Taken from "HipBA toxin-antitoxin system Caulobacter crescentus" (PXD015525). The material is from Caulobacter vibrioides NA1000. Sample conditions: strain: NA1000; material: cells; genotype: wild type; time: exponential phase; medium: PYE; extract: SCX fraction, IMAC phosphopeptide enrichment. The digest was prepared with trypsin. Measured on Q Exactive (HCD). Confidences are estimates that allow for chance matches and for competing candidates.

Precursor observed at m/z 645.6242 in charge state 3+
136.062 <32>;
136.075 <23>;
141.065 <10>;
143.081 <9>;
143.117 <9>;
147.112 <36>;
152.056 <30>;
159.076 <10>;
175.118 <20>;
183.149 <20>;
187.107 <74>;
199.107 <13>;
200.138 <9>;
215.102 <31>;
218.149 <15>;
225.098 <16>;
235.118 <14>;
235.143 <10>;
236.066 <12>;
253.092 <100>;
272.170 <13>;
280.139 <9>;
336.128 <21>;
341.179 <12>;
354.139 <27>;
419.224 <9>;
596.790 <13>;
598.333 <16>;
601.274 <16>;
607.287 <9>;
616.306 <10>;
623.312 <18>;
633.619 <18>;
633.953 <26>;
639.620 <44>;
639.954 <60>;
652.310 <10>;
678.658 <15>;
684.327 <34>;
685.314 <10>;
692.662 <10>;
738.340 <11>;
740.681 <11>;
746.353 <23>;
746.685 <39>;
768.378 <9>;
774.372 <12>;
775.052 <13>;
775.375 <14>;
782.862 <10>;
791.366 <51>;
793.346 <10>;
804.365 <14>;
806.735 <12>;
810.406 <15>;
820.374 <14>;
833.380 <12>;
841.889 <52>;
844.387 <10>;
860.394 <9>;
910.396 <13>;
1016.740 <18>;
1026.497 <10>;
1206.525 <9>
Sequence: DHTPRPSSFGDDGFSNAK
ID confidence: very high, 99%
Molecular formula: C82H119N25O30
Theoretical neutral mass: 1933.8555 Da
Matched intensity: 36%
Bond coverage: 8 of 17
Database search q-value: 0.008
Protein: DEAD-box RNA helicase-like protein (CCNA_01546, A0A0H3C896)
Protein positions: 596-613
Order not fixed by the main ion series: D1-H2, P4-R5, P6-D11, G13-F14, S15-N16
Assigned peaks: {"y1": 147.112, "y2": 218.149, "y4": 419.224, "y6": 623.312, "y7": 738.340, "y16++": 841.889, "b2": 253.092, "b3": 354.139, "b5": 607.287, "y2-H2O": 200.138, "y16-NH3++": 833.380, "b3-H2O": 336.128, "b8-H2O": 860.394, "a2": 225.098, "precursor-H2O+++": 639.620, "precursor-NH3+++": 639.954, "internal TP": 199.107}